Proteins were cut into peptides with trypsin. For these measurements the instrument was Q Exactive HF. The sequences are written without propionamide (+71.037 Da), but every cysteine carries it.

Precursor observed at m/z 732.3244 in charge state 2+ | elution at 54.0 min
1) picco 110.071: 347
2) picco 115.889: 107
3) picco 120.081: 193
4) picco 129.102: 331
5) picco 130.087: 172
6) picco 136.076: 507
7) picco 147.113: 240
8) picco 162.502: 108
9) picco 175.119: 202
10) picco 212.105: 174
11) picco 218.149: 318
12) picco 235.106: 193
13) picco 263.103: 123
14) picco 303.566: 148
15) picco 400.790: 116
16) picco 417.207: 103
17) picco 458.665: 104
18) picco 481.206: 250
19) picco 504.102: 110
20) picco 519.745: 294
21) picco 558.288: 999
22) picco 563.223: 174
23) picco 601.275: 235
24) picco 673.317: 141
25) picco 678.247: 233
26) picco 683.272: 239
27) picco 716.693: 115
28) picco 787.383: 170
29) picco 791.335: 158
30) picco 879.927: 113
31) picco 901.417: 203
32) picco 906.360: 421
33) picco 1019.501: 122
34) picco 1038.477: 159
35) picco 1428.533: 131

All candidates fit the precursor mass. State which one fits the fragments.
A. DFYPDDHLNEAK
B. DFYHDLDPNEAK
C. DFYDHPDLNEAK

Select B (DFYHDLDPNEAK). In terms of matched b and y ions, the counts are 6 for A, 13 for B and 7 for C.

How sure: 99%
Annotated peaks: imm H 110.071; imm F 120.081; y1-18 129.102; y1-17 130.087; imm Y 136.076; y1 147.113; y2 218.149; a2 235.106; b2 263.103; int(HDLD) 481.206; y9^2 519.745; y5 558.288; b4 563.223; y10^2 601.275; y6 673.317; b5 678.247; b6 791.335; y8 901.417; b7 906.360; y9 1038.477